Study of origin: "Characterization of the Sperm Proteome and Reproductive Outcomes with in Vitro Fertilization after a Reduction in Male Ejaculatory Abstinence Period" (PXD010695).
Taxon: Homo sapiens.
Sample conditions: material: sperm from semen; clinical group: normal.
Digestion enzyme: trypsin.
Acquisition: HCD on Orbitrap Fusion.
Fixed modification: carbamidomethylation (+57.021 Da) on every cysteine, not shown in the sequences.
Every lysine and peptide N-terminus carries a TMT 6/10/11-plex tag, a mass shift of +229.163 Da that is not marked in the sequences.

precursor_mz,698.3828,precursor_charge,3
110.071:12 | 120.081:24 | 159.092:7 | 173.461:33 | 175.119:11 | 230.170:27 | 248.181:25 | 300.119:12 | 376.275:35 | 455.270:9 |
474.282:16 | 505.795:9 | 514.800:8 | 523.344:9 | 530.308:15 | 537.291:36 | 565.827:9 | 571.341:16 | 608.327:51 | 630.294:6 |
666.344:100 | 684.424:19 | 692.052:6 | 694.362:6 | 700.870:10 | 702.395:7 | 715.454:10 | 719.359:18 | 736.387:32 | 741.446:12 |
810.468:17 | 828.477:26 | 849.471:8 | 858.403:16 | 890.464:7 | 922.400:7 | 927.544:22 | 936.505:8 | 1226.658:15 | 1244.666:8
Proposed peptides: not identified
Observed mass: 2092.127 Da